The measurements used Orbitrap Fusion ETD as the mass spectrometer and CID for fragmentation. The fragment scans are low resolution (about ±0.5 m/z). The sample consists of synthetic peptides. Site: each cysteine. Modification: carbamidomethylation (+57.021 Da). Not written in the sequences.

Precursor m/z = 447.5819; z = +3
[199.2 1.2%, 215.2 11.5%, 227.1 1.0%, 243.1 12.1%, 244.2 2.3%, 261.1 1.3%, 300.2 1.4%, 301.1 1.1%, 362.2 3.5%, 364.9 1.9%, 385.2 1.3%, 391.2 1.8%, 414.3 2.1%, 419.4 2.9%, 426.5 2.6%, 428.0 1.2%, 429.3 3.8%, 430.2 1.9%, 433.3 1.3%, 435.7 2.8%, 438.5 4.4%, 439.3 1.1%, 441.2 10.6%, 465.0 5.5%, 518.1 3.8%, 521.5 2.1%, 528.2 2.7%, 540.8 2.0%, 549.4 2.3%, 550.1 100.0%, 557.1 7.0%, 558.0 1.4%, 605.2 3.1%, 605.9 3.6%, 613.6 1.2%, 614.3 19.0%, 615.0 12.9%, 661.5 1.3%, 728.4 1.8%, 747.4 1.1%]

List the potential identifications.
IEGITVTVHM[+15.9949]PK - 99%

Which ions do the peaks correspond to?
- y4, 528.2
- y7 2+, 414.3
- y8 2+, 465.0
- y9 2+, 521.5
- y10 2+, 550.1
- y11 2+, 614.3
- b2, 243.1
- b10 2+, 549.4
- a2, 215.2

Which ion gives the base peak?
The ion at m/z 550.1 is y10 2+, corresponding to the last 10 residues (GITVTVHMPK), charge 2+.

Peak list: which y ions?
y4, y7, y8, y9, y10 and y11.

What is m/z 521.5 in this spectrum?
Ion y9 2+ is the peak at m/z 521.5: the last 9 residues (ITVTVHMPK), charge 2+.

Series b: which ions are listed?
b2 and b10.